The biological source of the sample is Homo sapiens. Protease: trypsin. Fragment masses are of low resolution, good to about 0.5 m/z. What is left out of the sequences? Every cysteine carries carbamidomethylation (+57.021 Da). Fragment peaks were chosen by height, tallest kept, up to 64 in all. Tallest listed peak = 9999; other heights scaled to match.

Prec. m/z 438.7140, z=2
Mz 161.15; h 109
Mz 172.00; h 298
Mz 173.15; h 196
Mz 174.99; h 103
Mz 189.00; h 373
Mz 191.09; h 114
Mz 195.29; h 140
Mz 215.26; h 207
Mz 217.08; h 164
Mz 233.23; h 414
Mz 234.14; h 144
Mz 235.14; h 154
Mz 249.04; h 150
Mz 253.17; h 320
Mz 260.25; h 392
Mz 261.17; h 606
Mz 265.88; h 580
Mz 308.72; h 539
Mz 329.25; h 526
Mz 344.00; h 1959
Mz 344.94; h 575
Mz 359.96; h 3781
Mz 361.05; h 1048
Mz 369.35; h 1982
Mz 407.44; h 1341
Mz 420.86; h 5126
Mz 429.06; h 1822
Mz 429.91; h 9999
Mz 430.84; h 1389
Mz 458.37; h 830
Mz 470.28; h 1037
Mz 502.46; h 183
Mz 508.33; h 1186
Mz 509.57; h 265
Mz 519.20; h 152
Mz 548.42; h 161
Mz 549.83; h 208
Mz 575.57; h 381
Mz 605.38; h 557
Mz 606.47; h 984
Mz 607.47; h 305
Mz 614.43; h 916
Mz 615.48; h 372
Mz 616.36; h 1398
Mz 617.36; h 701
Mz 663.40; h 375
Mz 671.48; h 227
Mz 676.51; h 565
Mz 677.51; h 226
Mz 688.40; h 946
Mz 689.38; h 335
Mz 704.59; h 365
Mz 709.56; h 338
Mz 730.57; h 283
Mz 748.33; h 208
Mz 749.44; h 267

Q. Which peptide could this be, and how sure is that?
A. TSW(+31.99)TPPR
Conf.: 0.90

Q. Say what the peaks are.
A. 369.35 [y3] | 470.28 [y4] | 688.40 [y5] | 407.44 [b3] | 508.33 [b4] | 605.38 [b5] | 671.48 [y5-NH3] | 161.15 [a2] | 429.91 [precursor-H2O^2] | 689.38 [y5 M+1]